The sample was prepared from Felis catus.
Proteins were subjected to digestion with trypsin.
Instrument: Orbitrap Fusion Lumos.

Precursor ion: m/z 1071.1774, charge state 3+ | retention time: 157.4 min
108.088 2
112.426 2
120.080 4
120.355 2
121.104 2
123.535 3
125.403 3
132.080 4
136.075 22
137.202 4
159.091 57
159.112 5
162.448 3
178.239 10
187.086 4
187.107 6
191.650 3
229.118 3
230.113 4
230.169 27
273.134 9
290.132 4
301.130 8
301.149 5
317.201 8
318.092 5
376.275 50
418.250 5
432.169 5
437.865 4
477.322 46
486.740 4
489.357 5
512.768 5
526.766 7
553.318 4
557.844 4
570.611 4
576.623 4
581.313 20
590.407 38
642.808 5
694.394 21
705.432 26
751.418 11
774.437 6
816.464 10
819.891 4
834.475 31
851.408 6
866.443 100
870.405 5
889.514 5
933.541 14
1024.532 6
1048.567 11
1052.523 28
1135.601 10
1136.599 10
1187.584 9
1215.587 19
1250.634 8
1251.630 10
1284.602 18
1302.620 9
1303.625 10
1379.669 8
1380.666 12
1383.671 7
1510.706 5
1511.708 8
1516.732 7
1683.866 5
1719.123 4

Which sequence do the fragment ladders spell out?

The precursor sits at m/z 1071.1774 with charge 3+, so the neutral mass is 3210.510 Da.

y ions read from the C-terminal end; the starting point is water plus a proton (19.018):
y1 376.275: +357.257 = K(+229.16)
y2 477.322: +101.047 = T
y3 590.407: +113.085 = L/I
y4 705.432: +115.025 = D
y5 834.475: +129.043 = E
y6 933.541: +99.066 = V
y7 1048.567: +115.026 = D
y8 1135.601: +87.034 = S
y9 1250.634: +115.033 = D
y10 1379.669: +129.035 = E
y11 1510.706: +131.037 = M
Mass difference, last y ion to MH+: 1700.81 = a stretch that the mass alone does not identify

b ladder (N-terminus first), start = proton (1.007):
b1 317.201: +316.194 = S with the terminal +229.16
b2 418.250: +101.049 = T
b3 581.313: +163.063 = Y
b4 694.394: +113.081 = L/I
b5 751.418: +57.024 = G
b6 866.443: +115.025 = D
b7 1052.523: +186.080 = W
b8 1215.587: +163.064 = Y
b9 1302.620: +87.033 = S

Given the precursor mass, the b ion at 1302.620 and the y ion at 1510.706 break bonds that are 399.20 apart: a stretch that the mass alone does not identify

That gives [TMT6plex]-STYLGDWYS(399.20 Da)MEDSDVEDLTK[TMT6plex]; these steps do not settle the rest. Leu and Ile weigh the same, so both are written L.

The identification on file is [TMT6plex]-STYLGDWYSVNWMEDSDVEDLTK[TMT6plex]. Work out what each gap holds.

The gap of 399.20 is VNW, calculated 399.191.
Whole peptide: calculated 3210.511 Da, measured 3210.510.

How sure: high
Peak assignments:
imm Y	136.075
imm W	159.091
int. SV-CO	159.112
int. SV	187.107
int. VE	229.118
tag ion	230.169
int. NW-CO	273.134
int. NW	301.130
int. SVN	301.149
b1	317.201
int. DSD	318.092
y1	376.275
b2	418.250
int. NWM	432.169
y2	477.322
a3	553.318
b3	581.313
y3	590.407
b4	694.394
y4	705.432
b5	751.418
y5-H2O	816.464
y5	834.475
b6	866.443
y6	933.541
a7	1024.532
y7	1048.567
b7	1052.523
y8	1135.601
y8 13C	1136.599
a8	1187.584
b8	1215.587
y9	1250.634
y9 13C	1251.630
b9-H2O	1284.602
b9	1302.620
b9 13C	1303.625
y10	1379.669
y10 13C	1380.666
b10-H2O	1383.671
y11	1510.706
y11 13C	1511.708